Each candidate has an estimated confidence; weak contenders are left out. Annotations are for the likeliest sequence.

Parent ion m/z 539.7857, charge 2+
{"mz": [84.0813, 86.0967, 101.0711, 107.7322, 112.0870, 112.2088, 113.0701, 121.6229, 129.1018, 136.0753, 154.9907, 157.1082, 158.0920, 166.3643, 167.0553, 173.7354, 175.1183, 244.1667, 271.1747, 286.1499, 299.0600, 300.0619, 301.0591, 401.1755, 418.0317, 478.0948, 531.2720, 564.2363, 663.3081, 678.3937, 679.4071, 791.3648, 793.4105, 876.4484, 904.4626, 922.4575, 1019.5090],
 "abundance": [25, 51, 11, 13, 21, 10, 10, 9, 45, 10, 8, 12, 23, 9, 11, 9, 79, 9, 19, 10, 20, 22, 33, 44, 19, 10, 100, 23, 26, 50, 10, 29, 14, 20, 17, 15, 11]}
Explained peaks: {"y1 +R": 175.1183, "y5": 678.3937, "y6 +D": 793.4105, "y7 +E": 922.4575, "b2 +RE": 286.1499, "b3 +D": 401.1755, "b4 +Y": 564.2363, "b5 +V": 663.3081, "b6 +Q": 791.3648, "y1-H2O": 157.1082, "y1-NH3": 158.0920, "y2-NH3": 271.1747, "parent-NH3^2": 531.2720, "L/I immonium": 86.0967, "Q immonium": 101.0711, "R-NH3 immonium": 112.0870, "Y immonium": 136.0753}
ID: REDYVQLR [confident]
Modifications: none; Chemical formula: C46H75N15O15; Matched intensity: 63%; Backbone bonds with an ion: 7 of 7

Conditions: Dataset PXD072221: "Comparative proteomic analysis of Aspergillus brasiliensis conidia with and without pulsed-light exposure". Sample from Aspergillus brasiliensis CBS 101740. The sample: strain: CBS 101740; material: conidia; treatment: pulsed light; dose: 1.24 J/cm2. The proteins had been digested by trypsin. Source instrument: Q Exactive HF.